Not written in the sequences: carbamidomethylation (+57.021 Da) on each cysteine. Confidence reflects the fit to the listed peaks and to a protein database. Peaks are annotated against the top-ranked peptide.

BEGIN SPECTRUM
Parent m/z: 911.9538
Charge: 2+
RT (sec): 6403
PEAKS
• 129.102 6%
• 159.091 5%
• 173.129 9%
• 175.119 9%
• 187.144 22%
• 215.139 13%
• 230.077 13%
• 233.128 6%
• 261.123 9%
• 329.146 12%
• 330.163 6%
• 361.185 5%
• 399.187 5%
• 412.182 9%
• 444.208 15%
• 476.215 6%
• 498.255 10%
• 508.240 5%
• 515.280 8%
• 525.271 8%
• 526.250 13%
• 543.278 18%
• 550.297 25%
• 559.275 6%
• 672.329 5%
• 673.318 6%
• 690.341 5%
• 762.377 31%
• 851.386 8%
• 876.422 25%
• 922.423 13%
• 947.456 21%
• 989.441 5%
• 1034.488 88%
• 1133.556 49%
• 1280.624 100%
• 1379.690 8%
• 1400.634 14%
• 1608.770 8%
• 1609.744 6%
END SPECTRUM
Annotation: 175.119 = y1 +R, 550.297 = y4 +FVE, 762.377 = y6 +PD, 876.422 = y7 +N, 947.456 = y8 +A, 1034.488 = y9 +S, 1133.556 = y10 +V, 1280.624 = y11 +F, 1379.690 = y12 +V, 1608.770 = y14 +DN, 215.139 = b2 +TI, 330.163 = b3 +D, 444.208 = b4 +N, 543.278 = b5 +V, 690.341 = b6 +F, 525.271 = b5-H2O, 526.250 = b5-NH3, 672.329 = b6-H2O, 673.318 = b6-NH3, 187.144 = a2, 515.280 = a5, 230.077 = internal DN, 329.146 = internal DNV, 361.185 = internal NVF, 476.215 = internal DNVF
Suggested sequence: TIDNVFVSANPDFVER, 0.99
Modifications: none
Chemical formula: C81H123N21O27
Theoretical neutral mass: 1821.8897 Da
Bonds covered: 11 of 15
Species: Bacillus atrophaeus
Neutral mass: 1821.893 Da
Residues the ladder does not order: T1-I2, P11-D12, F13-E15

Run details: The analysed material came from Bacillus atrophaeus ATCC 9372. Conditions of this sample: strain: ATCC 9372; material: spores; extract: SDS-PAGE single band, trypsin digest. The protein sample was treated with trypsin for digestion. What were the spectra measured on? Q Exactive HF.